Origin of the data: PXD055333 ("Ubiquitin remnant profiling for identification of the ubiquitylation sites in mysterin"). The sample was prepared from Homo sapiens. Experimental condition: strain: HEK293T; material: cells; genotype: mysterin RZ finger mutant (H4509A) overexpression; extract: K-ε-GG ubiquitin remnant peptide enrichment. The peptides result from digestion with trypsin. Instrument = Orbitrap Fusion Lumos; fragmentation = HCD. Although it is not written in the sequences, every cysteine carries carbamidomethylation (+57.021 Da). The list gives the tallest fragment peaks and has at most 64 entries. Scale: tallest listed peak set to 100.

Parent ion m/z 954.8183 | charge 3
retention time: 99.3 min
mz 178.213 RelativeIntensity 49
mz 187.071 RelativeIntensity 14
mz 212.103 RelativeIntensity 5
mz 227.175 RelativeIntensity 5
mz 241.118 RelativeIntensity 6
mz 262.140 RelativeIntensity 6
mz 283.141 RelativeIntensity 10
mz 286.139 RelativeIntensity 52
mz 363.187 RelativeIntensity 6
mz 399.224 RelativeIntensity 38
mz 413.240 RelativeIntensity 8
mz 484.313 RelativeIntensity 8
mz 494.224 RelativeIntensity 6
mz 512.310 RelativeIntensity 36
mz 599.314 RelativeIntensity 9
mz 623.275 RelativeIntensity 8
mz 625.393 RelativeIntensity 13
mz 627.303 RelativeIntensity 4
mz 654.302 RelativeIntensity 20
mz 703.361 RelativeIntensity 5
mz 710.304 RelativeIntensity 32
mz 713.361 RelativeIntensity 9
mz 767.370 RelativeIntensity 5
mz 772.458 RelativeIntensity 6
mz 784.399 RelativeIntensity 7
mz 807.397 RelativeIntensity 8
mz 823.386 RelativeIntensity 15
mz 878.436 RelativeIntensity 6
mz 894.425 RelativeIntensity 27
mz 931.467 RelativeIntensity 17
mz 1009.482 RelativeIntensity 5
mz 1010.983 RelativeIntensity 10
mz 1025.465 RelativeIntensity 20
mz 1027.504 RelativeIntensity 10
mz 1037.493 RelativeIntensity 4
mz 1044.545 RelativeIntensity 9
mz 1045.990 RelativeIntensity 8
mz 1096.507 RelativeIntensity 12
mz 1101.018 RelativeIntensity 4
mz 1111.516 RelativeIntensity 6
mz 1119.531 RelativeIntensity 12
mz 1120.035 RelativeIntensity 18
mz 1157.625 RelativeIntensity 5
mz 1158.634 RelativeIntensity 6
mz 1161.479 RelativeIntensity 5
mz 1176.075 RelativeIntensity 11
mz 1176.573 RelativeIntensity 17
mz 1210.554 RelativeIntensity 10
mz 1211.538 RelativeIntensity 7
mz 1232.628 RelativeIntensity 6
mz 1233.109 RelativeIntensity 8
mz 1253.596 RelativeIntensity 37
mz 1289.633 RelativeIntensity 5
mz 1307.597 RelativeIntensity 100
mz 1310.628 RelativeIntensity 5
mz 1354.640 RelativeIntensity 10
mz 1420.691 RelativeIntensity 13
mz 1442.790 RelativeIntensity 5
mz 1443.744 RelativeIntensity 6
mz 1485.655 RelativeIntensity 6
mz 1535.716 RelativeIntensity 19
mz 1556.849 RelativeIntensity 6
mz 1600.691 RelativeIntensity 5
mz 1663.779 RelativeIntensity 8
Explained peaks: 1307.597: y_12+; 286.139: b_3+; 399.224: b_4+; 512.310: b_5+; 710.304: y_6+; 894.425: y_8+; 654.302: y_12++; 1025.465: y_9+; 1535.716: y_14+; 1120.035: y_19++ M+1; 1176.573: y_20++ M+1; 823.386: y_7+; 187.071: b_2+; 625.393: b_6+; 1420.691: y_13+; 1096.507: y_10+; 1119.531: y_19++; 1176.075: y_20++; 283.141: int(PNA); 1210.554: y_11+; 599.314: int(K(gg)QDL); 713.361: b_12-NH3++; 623.275: y_5+; 1045.990: y_18++; 1663.779: y_15+; 484.313: a_5+; 494.224: y_4+; 772.458: b_7+; 262.140: y_2+; 363.187: y_3+; 1232.628: y_21++; 212.103: int(PN); 227.175: int(LL); 1037.493: y_18-NH3++
Possible peptides: {"DAVLLLFANK(gg)QDLPNAMAISEMTDK": "confident, 99%"}
Mods: a diglycine remnant of ubiquitin on K10
Formula: C124H204N32O41S2
Theoretical neutral mass: 2861.4303 Da
Explained intensity: 68%
Cleavages seen: 20 of 24
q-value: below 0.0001
Taxon: Homo sapiens
Observed mass: 2861.433 Da
Order taken from the database: D1-A2, A8-K10, D24-K25